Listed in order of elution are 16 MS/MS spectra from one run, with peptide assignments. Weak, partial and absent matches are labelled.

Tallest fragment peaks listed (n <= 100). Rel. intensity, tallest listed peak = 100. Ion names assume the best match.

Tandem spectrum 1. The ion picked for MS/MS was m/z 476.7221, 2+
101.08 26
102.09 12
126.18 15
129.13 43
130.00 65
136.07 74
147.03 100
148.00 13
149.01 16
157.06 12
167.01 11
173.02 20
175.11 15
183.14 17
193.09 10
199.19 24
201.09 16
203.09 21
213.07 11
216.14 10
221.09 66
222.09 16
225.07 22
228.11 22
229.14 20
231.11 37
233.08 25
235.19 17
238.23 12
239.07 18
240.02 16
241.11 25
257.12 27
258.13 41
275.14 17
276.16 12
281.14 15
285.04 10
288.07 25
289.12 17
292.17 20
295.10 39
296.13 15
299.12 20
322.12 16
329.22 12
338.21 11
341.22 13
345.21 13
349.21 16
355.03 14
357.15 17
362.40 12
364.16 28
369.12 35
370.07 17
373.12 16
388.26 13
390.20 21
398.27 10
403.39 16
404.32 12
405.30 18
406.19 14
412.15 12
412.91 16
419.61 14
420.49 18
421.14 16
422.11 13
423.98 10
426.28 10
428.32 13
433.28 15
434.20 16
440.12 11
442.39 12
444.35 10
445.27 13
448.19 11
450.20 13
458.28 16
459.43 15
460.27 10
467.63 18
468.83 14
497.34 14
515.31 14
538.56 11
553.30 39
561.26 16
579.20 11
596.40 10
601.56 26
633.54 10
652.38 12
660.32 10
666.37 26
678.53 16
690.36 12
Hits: no peptide assigned

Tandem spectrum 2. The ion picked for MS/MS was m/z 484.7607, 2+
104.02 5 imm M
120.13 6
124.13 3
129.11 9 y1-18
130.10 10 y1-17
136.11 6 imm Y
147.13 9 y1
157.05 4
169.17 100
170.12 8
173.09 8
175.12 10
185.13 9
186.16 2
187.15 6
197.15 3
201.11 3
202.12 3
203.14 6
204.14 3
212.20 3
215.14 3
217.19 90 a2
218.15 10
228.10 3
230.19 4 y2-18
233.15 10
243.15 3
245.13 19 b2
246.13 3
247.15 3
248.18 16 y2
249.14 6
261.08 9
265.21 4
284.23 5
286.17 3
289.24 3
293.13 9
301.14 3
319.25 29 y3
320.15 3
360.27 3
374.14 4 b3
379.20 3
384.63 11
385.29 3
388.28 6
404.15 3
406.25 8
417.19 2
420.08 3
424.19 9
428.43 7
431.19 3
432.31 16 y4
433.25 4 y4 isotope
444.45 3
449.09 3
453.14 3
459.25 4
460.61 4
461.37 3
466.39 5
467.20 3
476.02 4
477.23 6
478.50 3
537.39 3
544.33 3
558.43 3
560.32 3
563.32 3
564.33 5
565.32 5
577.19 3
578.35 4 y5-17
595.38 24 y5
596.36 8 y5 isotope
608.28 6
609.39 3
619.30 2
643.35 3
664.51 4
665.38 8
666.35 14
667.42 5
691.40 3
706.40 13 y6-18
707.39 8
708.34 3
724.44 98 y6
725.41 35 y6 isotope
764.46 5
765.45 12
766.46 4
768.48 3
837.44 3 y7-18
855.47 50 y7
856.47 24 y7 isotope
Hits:
* LMEYIATK: 99%
From protein: PP-loop domain protein (Ccel_3258, B8I0Z1); Species: Ruminiclostridium cellulolyticum

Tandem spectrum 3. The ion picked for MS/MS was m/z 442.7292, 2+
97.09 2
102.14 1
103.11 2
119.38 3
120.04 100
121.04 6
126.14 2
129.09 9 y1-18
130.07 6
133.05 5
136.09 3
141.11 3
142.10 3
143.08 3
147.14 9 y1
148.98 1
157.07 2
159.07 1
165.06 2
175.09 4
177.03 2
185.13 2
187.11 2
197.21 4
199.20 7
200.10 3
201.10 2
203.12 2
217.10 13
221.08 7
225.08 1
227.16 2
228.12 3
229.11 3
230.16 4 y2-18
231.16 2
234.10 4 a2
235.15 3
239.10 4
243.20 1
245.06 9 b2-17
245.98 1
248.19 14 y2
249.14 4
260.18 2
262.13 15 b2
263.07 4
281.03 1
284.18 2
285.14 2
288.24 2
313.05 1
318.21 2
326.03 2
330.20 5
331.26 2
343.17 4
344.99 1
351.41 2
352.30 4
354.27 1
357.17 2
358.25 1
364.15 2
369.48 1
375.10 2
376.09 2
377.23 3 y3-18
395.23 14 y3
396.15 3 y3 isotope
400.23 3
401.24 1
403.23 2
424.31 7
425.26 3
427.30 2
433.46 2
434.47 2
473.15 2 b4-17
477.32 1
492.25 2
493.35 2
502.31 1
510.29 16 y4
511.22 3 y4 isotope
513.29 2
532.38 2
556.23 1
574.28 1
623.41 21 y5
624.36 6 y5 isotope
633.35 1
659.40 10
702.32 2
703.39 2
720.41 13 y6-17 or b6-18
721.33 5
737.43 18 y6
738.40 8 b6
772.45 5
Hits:
* FNIDFTK: 95%
From protein: Peptide maturation system acyl carrier-related protein (Ccel_2598, B8I6T4); Species: Ruminiclostridium cellulolyticum

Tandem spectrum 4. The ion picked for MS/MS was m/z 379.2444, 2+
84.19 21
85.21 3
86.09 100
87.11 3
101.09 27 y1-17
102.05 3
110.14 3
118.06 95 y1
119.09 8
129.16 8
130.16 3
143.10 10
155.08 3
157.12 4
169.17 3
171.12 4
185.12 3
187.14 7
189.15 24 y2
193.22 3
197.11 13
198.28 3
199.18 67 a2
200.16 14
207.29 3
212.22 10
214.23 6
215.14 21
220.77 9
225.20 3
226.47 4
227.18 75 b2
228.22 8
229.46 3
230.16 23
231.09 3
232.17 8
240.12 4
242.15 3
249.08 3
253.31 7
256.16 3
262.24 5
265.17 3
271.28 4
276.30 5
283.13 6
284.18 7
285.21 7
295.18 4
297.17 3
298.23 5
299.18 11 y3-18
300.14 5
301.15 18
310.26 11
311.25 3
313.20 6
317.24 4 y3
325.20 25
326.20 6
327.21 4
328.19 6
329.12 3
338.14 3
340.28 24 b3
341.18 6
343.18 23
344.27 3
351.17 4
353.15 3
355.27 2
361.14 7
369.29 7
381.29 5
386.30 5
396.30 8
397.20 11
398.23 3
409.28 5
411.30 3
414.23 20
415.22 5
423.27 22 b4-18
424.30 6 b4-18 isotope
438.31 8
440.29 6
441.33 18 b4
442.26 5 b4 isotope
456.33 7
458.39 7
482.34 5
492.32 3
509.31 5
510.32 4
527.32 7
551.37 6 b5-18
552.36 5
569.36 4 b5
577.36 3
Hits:
* IILTQAV: 50%

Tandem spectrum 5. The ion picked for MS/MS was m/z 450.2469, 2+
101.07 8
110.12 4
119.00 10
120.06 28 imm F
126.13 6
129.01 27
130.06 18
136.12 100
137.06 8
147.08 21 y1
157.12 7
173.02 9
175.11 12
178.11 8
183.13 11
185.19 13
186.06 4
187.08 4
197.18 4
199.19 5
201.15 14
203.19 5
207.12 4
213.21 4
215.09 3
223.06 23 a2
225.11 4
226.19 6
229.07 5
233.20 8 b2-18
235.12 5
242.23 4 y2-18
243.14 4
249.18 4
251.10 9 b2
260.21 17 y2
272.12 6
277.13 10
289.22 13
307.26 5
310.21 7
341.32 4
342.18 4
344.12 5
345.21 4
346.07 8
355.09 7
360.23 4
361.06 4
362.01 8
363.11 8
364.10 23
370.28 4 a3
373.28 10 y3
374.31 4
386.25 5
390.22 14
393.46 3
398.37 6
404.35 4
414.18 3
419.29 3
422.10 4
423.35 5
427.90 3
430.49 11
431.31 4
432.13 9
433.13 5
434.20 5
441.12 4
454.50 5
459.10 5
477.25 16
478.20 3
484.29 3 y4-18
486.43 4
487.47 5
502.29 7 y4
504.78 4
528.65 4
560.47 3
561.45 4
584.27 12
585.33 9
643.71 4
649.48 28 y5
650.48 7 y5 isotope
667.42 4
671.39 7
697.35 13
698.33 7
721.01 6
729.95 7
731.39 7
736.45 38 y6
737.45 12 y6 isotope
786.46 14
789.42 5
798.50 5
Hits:
* YSFELIK: 95%
From protein: Flavin reductase domain protein FMN-binding (Ccel_2225, B8I4R3); Species: Ruminiclostridium cellulolyticum

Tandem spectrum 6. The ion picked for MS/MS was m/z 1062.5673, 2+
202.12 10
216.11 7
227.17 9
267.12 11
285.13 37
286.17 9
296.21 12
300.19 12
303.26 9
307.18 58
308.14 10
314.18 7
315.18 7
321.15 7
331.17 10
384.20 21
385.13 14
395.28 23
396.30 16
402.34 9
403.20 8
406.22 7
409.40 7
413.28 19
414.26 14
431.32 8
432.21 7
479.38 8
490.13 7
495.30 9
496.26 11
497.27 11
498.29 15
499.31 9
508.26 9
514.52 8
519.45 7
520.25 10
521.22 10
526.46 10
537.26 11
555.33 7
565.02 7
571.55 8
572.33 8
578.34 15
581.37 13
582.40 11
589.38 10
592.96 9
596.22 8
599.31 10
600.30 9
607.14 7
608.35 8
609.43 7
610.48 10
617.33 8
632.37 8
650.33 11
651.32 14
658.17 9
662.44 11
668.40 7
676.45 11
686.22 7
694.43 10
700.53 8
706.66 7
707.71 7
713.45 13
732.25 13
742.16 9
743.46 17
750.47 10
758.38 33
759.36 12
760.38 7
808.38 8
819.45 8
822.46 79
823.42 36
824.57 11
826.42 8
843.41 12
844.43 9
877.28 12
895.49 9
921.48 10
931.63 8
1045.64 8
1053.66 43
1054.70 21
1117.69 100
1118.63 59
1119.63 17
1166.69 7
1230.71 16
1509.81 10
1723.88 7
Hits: unassigned

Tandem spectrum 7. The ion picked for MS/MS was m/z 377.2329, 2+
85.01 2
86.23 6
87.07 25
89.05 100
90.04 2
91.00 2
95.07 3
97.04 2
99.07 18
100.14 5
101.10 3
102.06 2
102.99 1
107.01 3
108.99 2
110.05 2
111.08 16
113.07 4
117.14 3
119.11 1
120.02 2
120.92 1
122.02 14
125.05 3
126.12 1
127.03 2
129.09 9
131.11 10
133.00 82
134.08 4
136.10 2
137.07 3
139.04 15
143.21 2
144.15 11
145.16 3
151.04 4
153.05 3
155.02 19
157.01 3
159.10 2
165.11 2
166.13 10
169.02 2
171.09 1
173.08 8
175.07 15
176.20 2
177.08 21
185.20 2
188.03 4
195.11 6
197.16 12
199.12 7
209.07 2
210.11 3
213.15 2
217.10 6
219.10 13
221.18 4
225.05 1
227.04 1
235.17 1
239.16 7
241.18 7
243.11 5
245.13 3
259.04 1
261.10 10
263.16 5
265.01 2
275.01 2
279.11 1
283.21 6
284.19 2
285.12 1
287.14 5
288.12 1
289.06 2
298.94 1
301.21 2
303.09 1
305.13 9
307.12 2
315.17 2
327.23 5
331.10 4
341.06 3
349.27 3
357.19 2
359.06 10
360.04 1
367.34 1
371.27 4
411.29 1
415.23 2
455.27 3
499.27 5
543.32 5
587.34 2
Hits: unassigned

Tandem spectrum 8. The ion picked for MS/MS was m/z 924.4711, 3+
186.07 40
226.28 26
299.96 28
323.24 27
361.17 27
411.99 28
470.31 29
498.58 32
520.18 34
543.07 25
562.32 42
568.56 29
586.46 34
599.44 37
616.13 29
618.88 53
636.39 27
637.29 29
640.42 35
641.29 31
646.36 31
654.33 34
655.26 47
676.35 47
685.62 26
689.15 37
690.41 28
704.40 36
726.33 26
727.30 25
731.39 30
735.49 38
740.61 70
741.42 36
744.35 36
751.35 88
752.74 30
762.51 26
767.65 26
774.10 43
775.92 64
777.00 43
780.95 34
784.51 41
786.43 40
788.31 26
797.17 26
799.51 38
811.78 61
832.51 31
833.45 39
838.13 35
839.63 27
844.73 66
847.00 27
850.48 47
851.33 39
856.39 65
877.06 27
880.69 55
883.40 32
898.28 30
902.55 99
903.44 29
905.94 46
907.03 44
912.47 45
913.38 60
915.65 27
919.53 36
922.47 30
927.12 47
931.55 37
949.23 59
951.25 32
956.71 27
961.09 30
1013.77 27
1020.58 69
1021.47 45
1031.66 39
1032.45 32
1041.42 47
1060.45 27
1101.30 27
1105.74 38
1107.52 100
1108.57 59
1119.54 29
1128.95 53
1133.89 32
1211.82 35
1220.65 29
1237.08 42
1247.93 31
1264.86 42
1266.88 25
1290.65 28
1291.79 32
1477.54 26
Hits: unknown

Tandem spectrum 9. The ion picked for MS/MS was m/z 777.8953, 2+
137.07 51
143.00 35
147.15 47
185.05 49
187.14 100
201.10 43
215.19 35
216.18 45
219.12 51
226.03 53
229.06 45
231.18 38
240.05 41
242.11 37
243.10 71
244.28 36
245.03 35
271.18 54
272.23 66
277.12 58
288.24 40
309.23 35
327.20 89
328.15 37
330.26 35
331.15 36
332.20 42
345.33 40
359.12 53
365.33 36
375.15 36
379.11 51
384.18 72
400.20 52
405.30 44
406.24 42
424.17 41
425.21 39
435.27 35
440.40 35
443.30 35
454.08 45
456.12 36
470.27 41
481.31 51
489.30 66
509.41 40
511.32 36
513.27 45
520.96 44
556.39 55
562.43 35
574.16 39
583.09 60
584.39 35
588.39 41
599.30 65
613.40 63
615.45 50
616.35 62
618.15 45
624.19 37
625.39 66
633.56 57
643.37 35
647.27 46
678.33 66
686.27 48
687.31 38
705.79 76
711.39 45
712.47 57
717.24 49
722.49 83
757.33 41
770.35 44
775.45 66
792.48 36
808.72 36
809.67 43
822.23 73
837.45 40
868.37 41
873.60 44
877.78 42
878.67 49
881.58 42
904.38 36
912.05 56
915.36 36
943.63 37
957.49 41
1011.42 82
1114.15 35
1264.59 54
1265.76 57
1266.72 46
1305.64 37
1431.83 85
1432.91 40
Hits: no reliable match

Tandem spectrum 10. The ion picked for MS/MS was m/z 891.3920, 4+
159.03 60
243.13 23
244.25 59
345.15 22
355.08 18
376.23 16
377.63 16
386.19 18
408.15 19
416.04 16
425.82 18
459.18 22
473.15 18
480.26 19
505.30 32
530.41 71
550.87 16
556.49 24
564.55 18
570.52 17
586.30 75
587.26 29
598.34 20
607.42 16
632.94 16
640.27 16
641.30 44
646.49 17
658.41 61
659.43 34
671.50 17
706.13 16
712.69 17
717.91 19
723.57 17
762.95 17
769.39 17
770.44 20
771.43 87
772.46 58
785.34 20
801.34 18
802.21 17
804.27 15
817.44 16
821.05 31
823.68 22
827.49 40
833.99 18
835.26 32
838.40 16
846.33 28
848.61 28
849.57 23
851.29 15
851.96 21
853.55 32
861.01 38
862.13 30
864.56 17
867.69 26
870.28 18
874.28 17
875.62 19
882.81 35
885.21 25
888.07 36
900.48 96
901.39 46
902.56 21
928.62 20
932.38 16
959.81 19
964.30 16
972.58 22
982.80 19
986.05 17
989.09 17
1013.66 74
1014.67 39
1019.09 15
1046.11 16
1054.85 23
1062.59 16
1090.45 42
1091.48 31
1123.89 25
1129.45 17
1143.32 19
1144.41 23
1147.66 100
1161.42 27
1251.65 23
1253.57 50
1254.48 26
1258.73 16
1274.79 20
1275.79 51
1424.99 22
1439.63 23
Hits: none found

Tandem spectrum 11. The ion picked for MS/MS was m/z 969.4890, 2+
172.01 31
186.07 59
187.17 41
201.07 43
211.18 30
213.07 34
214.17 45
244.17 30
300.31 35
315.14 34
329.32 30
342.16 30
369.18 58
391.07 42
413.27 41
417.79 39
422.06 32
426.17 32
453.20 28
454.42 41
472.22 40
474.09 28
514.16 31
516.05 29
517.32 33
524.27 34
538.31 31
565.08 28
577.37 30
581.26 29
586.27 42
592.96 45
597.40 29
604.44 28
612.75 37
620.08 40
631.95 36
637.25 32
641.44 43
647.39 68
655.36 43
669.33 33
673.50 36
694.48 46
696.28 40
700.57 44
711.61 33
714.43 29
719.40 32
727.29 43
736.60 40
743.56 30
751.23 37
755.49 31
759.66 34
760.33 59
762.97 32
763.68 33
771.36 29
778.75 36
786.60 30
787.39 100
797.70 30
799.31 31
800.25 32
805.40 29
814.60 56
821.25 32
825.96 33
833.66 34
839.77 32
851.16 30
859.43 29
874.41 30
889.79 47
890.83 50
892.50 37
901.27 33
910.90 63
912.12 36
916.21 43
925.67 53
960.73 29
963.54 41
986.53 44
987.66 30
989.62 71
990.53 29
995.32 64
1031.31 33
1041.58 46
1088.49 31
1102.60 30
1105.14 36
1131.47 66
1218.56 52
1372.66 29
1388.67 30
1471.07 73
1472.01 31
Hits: no confident match

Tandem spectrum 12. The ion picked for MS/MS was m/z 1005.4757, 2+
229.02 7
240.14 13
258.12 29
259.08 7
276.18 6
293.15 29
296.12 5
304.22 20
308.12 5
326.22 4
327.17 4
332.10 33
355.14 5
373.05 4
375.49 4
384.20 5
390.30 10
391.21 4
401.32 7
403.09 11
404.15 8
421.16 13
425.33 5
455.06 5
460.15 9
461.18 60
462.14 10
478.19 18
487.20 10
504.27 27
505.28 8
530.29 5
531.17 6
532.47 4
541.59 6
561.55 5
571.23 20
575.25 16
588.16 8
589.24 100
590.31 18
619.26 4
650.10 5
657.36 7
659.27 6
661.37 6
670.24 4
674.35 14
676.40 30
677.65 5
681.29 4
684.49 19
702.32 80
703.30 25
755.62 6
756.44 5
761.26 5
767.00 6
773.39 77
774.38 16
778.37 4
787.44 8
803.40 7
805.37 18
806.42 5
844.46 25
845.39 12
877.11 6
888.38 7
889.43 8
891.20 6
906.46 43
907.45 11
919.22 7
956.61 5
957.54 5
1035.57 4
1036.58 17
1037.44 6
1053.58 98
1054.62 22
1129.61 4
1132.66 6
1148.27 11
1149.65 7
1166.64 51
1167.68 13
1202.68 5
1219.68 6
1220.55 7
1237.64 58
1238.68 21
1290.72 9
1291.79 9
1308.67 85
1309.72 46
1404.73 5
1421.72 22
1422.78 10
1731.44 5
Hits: unidentified

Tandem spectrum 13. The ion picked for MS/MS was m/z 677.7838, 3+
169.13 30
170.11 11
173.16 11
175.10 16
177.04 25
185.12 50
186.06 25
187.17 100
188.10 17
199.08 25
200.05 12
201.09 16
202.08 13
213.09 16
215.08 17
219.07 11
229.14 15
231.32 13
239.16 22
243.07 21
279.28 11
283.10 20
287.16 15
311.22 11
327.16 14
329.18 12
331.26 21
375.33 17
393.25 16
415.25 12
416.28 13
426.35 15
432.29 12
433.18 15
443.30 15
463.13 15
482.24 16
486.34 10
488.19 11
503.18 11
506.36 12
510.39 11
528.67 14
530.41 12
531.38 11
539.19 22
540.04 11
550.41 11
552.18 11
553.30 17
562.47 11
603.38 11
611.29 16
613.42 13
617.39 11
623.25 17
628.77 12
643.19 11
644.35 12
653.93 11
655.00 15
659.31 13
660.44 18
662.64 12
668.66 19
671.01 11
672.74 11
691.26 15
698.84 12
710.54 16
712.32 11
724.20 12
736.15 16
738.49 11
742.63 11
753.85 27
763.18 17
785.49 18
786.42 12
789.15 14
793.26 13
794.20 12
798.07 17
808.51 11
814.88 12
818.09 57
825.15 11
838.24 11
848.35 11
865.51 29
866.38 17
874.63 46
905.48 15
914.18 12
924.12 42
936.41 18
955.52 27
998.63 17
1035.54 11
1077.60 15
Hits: no reliable match

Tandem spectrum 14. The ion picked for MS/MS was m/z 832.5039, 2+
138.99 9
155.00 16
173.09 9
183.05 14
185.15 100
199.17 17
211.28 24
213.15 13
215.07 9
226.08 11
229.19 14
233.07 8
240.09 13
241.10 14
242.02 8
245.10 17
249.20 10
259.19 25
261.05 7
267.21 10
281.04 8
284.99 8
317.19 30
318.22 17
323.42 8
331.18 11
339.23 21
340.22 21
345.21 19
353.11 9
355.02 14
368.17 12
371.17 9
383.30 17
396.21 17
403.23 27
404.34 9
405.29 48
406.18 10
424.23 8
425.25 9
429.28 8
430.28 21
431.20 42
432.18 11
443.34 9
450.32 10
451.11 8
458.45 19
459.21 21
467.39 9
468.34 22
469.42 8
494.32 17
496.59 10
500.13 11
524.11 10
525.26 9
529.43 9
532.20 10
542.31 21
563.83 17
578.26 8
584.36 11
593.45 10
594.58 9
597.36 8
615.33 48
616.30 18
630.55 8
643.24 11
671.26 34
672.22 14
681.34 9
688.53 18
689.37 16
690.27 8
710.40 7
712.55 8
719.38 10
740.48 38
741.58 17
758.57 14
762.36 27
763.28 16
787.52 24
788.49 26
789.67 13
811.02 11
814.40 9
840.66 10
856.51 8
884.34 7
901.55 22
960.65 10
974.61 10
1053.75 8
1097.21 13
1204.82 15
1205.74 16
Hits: no confident match

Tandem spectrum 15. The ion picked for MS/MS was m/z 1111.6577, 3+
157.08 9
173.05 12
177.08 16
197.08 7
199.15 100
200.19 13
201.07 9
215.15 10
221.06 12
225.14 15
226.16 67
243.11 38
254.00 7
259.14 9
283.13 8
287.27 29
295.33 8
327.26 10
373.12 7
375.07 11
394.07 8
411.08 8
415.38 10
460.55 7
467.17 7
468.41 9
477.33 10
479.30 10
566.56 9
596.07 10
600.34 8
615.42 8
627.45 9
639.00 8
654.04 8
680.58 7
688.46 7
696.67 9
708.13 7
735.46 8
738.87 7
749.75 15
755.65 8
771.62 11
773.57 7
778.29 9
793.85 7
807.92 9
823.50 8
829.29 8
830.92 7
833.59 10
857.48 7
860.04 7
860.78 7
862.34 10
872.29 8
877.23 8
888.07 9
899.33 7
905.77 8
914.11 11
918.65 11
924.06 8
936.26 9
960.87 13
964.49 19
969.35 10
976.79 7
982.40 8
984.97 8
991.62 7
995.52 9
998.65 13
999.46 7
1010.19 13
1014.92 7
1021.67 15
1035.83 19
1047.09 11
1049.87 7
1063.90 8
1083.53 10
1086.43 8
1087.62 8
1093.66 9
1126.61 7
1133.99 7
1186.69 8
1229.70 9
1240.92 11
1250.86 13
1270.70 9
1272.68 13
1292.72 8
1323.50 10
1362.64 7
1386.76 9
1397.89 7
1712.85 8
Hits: unknown

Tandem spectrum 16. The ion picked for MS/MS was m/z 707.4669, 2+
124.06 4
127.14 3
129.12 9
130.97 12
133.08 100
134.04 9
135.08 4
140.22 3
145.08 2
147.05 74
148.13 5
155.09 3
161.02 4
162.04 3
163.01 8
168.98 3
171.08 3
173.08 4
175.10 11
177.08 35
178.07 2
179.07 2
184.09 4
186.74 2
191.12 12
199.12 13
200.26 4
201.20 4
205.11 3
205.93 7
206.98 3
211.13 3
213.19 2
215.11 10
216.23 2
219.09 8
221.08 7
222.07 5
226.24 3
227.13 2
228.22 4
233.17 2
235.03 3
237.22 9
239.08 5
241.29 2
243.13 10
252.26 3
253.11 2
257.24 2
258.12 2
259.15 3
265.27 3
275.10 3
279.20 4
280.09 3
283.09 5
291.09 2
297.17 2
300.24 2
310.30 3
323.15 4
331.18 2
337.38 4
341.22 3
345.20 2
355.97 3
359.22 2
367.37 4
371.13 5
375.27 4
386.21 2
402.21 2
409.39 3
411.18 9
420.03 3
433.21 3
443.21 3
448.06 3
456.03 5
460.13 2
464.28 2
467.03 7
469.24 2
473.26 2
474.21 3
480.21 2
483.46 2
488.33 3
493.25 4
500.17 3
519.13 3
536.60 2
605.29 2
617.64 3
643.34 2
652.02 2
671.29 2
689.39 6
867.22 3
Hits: unknown

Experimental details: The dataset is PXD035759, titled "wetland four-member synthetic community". Experimental condition: organism: Ruminiclostridium cellulolyticum + Desulfovibrio vulgaris + Methanospirillum hungatei + Methanosaeta concilii; strain: H10 + Hildenborough + JF-1 + GP6; material: cells (quad-culture cell pellet); medium: modified VM medium with 10 g/L cellulose. The proteins were cleaved with trypsin. Run on LTQ Orbitrap Elite, fragmented with HCD. Fragments were measured at unit resolution, so match them within 0.5 m/z.